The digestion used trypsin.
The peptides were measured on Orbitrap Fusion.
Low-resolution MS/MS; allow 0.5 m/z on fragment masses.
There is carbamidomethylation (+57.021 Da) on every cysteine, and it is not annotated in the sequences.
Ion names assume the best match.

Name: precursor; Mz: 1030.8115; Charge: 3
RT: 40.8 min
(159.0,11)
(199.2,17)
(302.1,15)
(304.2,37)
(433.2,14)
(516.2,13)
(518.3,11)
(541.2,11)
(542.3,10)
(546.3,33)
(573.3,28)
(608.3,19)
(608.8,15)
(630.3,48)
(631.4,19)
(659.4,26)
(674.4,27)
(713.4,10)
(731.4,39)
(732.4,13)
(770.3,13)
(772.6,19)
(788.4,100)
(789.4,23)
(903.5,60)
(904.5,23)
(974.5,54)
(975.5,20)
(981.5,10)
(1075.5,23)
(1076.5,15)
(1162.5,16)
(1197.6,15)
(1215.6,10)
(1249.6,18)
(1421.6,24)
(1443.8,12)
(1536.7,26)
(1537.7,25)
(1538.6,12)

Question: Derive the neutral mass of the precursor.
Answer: 3089.413 Da, which is the difference m/z − 1.00728 multiplied by 3.

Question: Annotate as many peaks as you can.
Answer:
304.2: y2
516.2: y4
573.3: y5
630.3: y6
731.4: y7
788.4: y8
974.5: y9
1075.5: y10
1162.5: y11
1249.6: y12
1421.6: y14
1536.7: y15
981.5: y19 2+
659.4: b6
772.6: b7
713.4: y7-H2O
770.3: y8-H2O
199.2: a2
159.0: immonium W
631.4: y6 isotope
732.4: y7 isotope
789.4: y8 isotope
975.5: y9 isotope
1076.5: y10 isotope
1537.7: y15 isotope

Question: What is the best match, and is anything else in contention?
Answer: IIPGFMIQGGDPNTIDGDSSTWGTGGPDER 0.99

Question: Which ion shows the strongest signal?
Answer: m/z 788.4 is assigned as y8, that is, the last 8 residues (GTGGPDER), charge 1+.

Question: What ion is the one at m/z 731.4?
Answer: At m/z 731.4 the ion is y7, which denotes the last 7 residues (TGGPDER), charge 1+.

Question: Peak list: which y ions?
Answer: y2, y4, y5, y6, y7, y8, y9, y10, y11, y12, y14, y15 and y19.